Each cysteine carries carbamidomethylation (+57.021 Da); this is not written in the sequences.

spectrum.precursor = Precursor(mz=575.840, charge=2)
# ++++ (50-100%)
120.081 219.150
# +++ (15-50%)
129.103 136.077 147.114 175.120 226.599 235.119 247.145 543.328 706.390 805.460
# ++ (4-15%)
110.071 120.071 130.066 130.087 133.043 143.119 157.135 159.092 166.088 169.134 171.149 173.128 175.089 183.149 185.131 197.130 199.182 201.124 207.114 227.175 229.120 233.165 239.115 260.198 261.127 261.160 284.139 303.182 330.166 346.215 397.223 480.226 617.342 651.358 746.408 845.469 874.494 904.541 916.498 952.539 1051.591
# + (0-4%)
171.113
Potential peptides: {"VFVVYPWLK": "99%"}
Mods: none
Elemental formula: C61H87N11O11
Intensity explained: 57%
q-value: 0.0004
Order not shown by the fragments: P6-W7
Fragment ions: imm(F) 120.08; y(1)-H2O 129.10; y(1)-NH3 130.09; imm(Y) 136.08; y(1) 147.11; imm(W) 159.09; a(2) 219.15; b(2) 247.15; y(2) 260.20; internal PW 284.14; b(3) 346.22; internal PWL 397.22; y(4) 543.33; y(5) 706.39; y(6) 805.46; y(7) 904.54; y(8) 1051.59

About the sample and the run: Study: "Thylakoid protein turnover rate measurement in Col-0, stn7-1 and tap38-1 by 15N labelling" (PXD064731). organism=Arabidopsis thaliana. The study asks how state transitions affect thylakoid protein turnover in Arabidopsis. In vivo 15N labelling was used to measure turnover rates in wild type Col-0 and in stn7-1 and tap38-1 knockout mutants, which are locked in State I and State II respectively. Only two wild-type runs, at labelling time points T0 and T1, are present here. Thylakoid proteins reduced (TCEP), alkylated (iodoacetamide), trypsin in-solution digest, C18 desalting; nano-LC (Ultimate 3000, PepMap C18) on Orbitrap Exploris 240 with a long acetonitrile gradient; 15N metabolic labelling for turnover. The sample: strain: Col-0; genotype: wild type; treatment: 15N metabolic labelling. The protein sample was treated with trypsin for digestion. Instrument and fragmentation method: Orbitrap Exploris 240, HCD.